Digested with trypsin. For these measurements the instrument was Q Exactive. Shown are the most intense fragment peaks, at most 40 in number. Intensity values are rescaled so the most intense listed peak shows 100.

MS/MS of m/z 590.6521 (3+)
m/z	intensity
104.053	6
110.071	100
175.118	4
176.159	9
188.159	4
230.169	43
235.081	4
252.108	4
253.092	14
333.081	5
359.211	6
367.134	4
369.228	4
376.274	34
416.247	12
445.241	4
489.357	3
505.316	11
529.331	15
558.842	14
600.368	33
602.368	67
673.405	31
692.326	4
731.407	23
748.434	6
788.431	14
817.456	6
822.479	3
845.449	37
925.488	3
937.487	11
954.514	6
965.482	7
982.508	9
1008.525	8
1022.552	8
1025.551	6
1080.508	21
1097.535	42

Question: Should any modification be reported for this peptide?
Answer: Yes, this peptide has a TMT 6/10/11-plex tag on the N-terminus and a TMT 6/10/11-plex tag on K11.

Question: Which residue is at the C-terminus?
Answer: Lysine, written K.

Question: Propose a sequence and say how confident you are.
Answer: (+229.16)-WLAMNHDAPEK(+229.16) (high)

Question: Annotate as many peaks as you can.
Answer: imm. H = 110.071, y3 = 602.368, cleaved tag = 230.169, b7 = 1097.535, b5 = 845.449, y1 = 376.274, b3 = 600.368, y4 = 673.405, b4 = 731.407, b7-NH3 = 1080.508, b2 = 529.331, int(HD) = 253.092, y5 = 788.431, b1 = 416.247, y2 = 505.316, b6 = 982.508, b6-NH3 = 965.482, imm. M = 104.053, a5 = 817.456, a6 = 954.514, int(NHD) = 367.134, int(NH) = 252.108, y6 = 925.488

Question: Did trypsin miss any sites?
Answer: No, none.

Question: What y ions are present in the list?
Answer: y1, y2, y3, y4, y5 and y6.

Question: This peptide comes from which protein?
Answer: Uncharacterized protein (NEMVEDRAFT_v1g243138, A7S650), residues 132 to 142.

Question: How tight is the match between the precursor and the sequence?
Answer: The error is +0.5 ppm, given a calculated m/z of 590.6518.